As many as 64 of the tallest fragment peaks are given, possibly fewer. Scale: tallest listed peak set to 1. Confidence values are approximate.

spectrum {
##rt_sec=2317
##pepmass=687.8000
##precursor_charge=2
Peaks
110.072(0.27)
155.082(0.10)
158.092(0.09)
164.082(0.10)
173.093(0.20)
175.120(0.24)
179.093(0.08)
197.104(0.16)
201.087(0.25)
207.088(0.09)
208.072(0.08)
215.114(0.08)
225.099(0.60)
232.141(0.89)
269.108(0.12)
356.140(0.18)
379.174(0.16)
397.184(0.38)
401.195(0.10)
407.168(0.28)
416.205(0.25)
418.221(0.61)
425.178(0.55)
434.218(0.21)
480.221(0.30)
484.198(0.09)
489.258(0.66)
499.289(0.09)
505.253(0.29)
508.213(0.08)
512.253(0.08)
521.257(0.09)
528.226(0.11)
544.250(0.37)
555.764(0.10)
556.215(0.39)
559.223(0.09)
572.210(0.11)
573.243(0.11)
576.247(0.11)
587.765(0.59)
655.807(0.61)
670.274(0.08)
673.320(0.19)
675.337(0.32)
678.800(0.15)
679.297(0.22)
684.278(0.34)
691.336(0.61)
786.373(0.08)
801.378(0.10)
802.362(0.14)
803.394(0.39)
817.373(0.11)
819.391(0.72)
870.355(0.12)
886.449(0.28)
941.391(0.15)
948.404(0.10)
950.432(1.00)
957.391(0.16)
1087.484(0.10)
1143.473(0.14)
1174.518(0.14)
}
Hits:
1. AESHMQW[+15.9949]AWGR - 35%
2. AESHM[+15.9949]QWAWGR - 35%
3. AESHMQWAW[+15.9949]GR - 20%
Protein's organism: Homo sapiens
Fragment matches, taking the likeliest candidate: 950.432 (y7); 232.141 (y2); 819.391 (y6); 489.258 (y4); 418.221 (y3); 691.336 (y5); 225.099 (internal SH); 587.765 (y9^2); 425.178 (b4); 556.215 (b5); 397.184 (a4); 544.250 (y8^2); 684.278 (b6); 407.168 (b4-18); 110.072 (imm(H)); 201.087 (b2); 175.120 (y1); 679.297 (prec-17^2); 173.093 (a2); 356.140 (internal SHM); 957.391 (b8); 197.104 (internal SH-28); 678.800 (prec-18^2); 802.362 (y6-17); 1143.473 (b9); 1174.518 (y9); 269.108 (internal HM); 528.226 (a5); 1087.484 (y8); 401.195 (y3-17); 484.198 (internal SHMQ); 207.088 (internal SH-18); 158.092 (y1-17); 215.114 (y2-17)

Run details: This one is from Homo sapiens. Proteins were proteolysed with trypsin. Tandem mass spectra were obtained by HCD.